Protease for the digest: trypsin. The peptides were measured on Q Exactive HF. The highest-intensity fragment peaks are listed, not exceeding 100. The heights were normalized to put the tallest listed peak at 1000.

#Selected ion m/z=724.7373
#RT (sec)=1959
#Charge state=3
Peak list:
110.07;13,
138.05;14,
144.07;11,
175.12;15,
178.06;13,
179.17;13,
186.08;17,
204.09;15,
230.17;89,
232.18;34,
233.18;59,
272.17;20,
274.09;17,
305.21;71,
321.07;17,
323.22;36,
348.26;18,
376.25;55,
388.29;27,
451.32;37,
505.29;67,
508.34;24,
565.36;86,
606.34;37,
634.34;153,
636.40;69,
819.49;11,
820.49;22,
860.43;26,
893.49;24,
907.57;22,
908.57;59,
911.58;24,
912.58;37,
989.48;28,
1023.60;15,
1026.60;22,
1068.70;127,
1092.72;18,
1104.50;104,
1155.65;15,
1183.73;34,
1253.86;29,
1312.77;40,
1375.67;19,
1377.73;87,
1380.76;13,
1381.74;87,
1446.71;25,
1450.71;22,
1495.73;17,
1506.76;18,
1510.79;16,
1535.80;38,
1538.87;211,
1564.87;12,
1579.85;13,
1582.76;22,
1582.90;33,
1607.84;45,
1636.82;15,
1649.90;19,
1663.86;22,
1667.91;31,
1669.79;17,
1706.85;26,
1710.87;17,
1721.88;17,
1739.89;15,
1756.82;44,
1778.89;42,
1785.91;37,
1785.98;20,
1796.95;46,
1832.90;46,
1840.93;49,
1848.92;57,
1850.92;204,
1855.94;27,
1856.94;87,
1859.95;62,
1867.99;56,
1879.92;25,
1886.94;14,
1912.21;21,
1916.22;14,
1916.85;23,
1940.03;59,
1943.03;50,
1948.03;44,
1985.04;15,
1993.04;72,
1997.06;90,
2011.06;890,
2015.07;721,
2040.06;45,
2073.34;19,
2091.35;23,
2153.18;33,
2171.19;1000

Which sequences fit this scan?
(tmtpro)-AEEPEEDK(tmtpro)AGGK(tmtpro)
Probability correct: 0.99

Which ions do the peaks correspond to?
cleaved tag 305.21 | a1 348.26 | b1 376.25 | y1 451.32 | b2 505.29 | y2 508.34 | y3 565.36 | a3 606.34 | b3 634.34 | y4 636.40 | b5 860.43 | b6 989.48 | y5 1068.70 | b7 1104.50 | y6 1183.73 | y7 1312.77 | y9 1538.87 | a9 1579.85 | b9 1607.84 | y10-H2O 1649.90 | y10 1667.91 | b11 1721.88 | y11 1796.95